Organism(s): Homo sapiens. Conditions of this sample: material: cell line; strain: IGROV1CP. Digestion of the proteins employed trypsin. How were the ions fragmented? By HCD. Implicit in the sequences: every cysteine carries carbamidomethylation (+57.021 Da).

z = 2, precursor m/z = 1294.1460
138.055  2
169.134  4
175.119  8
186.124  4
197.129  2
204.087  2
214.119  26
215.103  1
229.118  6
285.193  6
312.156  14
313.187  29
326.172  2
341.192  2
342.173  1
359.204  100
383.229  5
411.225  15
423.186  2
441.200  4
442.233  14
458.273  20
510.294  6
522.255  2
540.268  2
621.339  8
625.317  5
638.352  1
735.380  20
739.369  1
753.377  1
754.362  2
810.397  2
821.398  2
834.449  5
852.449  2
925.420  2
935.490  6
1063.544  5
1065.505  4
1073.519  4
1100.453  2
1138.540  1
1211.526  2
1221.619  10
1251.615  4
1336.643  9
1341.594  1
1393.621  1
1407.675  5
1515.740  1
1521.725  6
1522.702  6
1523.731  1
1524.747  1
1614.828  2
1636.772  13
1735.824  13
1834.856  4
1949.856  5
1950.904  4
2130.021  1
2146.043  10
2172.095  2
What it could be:
* [+43.0058]-GLVEPVDVVDNADGTQTVNYVPSR	0.99
Monoisotopic mass: 2586.2562 Da | Error: +8.2 ppm | Matched intensity: 88% | Cleavages seen: 19 of 23 | From protein: Filamin-A (FLNA, P21333) | Protein's organism: Homo sapiens | Residues whose order the peaks leave open: G1-L2, P5-V6, G14-T15, P22-S23
Ions assigned: 169.134 [int. PV-CO], 175.119 [y1], 186.124 [a2], 197.129 [int. PV], 214.119 [b2], 215.103 [int. VD], 229.118 [int. VE], 285.193 [a3], 312.156 [int. PVD], 313.187 [b3], 326.172 [int. VEP], 341.192 [y3-H2O], 342.173 [y3-NH3], 359.204 [y3], 411.225 [int. PVDV], 441.200 [int. EPVD], 442.233 [b4], 458.273 [y4], 510.294 [int. PVDVV], 621.339 [y5], 625.317 [int. PVDVVD], 638.352 [b6], 735.380 [y6], 753.377 [b7], 834.449 [y7], 852.449 [b8], 935.490 [y8], 1063.544 [y9], 1073.519 [y20^2], 1221.619 [y11], 1251.615 [b12], 1336.643 [y12], 1407.675 [y13], 1521.725 [y14], 1524.747 [b15], 1636.772 [y15], 1735.824 [y16], 1834.856 [b18-H2O], 2130.021 [b20], 2146.043 [y20]